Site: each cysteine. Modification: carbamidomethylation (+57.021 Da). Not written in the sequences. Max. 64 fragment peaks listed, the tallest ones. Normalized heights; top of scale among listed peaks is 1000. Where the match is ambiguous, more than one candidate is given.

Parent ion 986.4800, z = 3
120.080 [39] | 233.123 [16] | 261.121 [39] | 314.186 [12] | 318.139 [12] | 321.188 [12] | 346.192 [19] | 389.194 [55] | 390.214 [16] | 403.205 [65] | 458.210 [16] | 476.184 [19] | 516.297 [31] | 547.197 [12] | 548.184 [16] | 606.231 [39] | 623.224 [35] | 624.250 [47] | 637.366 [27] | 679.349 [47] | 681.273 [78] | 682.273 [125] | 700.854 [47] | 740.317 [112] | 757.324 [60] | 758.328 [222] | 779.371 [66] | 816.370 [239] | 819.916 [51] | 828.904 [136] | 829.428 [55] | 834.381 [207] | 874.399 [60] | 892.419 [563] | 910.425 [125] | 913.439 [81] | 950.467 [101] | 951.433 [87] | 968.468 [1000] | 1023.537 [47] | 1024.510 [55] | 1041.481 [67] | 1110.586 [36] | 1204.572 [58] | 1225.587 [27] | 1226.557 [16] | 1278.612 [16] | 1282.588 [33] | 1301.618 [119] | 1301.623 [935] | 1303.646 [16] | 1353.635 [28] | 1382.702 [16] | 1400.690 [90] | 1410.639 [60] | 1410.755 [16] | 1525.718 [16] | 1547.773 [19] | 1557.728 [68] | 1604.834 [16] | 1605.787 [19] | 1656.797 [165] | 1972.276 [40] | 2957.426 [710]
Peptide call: LHIICSIDASDGAGFVPYQSFYLGGGGR (probable)
Elemental formula: C133H197N35O40S
Mass error: +0.1 ppm
Explained intensity: 40%
Bond coverage: 11 of 27
Order not fixed by the main ion series: L1-A9, S10-D11, Y18-Q19, S20-F21, Y22-L23, G24-R28
Interpreted peaks:
120.080	imm. F
403.205	y5
679.349	y7
700.854	y13++
779.371	b15++
828.904	b16++
913.439	y9
1023.537	b9
1204.572	y11
1225.587	b11
1282.588	b12
1301.623	y12
1353.635	b13
1382.702	y13-H2O
1400.690	y13
1547.773	y14
1557.728	b15
1656.797	b16
2957.426	parent

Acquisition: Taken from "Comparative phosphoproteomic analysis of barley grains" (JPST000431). Recorded for this sample: organism: Hordeum vulgare; material: seed embryo; extract: phosphopeptide enrichment (HAMMOC). Digested with trypsin. The mass spectrometer used for acquisition was TripleTOF 5600.